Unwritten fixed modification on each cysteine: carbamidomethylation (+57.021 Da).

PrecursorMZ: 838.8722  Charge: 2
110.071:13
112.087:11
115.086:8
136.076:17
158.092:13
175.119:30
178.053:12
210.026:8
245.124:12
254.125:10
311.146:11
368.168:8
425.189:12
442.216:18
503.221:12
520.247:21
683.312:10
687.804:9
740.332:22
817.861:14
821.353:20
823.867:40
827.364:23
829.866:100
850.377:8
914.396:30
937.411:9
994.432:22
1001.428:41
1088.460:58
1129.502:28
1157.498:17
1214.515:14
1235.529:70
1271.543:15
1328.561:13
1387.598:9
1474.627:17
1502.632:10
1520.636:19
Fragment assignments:
- y1 +R, 175.12
- y6, 520.25
- y7 +Y, 683.31
- y8 +G, 740.33
- y9 +S, 827.36
- y10 +S, 914.40
- y11 +S, 1001.43
- y12 +S, 1088.46
- y13 +F, 1235.53
- b6, 442.22
- b10, 850.38
- b11 +S, 937.41
- b12 +G, 994.43
- b13 +Y, 1157.50
- b14 +G, 1214.52
- b15 +G, 1271.54
- b16 +G, 1328.56
- b18 +SS, 1502.63
- y1-NH3, 158.09
- y2-NH3, 245.12
- y6-NH3, 503.22
- y14-NH3++, 687.80
- b6-NH3, 425.19
- a13, 1129.50
- a18, 1474.63
- precursor-H2O++, 829.87
- imm. R-NH3, 112.09
- imm. Y, 136.08
Peptide call: GGGGGRFSSSSGYGGGSSR
Reliability: confident
Elemental formula: C66H101N25O27
Calculated mass: 1675.7299 Da
Error: -0.0 ppm
Taxon: Homo sapiens

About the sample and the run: The study's record names Acyrthosiphon pisum and Mus musculus. Sample details: material: tissue membrane protein fraction (pooled TMT mix of six tissues); tmt channels: kidney, heart, brain, liver, brown adipose tissue, white adipose tissue (2 replicates each), tissue mixture; extract: SDC-ACE enriched de-palmitoylated peptides; method: TMTpro labelling, high pH RP fractionation, Orbitrap Exploris 480, HCD; fraction: high pH fraction 03. The peptides come from proteins digested with trypsin. Fragmentation method: HCD.